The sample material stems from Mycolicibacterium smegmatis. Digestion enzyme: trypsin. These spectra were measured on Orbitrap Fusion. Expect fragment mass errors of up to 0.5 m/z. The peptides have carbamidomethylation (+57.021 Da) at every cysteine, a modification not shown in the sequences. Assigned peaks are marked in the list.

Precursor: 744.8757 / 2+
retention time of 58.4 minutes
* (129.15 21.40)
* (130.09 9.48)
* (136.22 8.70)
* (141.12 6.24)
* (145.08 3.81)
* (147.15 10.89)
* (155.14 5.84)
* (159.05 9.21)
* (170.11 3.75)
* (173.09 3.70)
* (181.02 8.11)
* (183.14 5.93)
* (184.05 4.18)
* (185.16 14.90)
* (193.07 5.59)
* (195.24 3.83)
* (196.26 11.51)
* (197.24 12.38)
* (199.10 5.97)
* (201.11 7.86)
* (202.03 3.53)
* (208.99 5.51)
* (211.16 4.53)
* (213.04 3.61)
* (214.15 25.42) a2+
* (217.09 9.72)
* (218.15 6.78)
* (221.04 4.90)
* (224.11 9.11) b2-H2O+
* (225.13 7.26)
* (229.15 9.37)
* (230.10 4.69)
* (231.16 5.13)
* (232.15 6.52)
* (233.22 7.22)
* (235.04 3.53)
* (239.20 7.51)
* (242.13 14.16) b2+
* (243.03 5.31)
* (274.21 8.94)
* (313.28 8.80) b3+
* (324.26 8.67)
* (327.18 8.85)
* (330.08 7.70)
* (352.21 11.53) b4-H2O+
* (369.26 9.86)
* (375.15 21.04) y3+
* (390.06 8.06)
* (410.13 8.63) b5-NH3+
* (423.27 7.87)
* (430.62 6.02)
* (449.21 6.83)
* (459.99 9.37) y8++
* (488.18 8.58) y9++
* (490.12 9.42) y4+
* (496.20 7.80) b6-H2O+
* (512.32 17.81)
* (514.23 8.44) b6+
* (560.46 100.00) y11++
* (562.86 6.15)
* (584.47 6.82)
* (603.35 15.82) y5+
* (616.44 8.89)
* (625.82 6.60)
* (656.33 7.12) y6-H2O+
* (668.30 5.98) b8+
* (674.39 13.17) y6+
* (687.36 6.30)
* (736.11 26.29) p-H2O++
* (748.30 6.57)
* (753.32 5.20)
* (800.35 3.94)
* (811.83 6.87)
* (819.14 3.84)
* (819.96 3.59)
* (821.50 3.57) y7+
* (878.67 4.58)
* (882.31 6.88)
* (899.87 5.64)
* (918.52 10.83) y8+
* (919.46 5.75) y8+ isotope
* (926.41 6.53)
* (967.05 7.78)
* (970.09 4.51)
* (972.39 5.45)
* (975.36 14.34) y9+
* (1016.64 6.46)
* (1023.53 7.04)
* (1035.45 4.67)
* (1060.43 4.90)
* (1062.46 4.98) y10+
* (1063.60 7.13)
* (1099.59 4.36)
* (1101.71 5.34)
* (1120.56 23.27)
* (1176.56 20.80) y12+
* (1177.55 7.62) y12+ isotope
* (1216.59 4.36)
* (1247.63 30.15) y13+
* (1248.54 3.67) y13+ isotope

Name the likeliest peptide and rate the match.
1. QLAGGSGPFAIDAER	confident

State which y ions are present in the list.
y3, y4, y5, y6, y7, y8, y9, y10, y11, y12 and y13.

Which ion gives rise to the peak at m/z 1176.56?
The signal at m/z 1176.56 corresponds to y12+, namely the last 12 residues (GGSGPFAIDAER), charge 1+.

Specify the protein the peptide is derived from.
Ribonuclease D (MSMEI_2709, I7G0M5), residues 42 to 56.

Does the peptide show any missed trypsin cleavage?
The peptide contains none.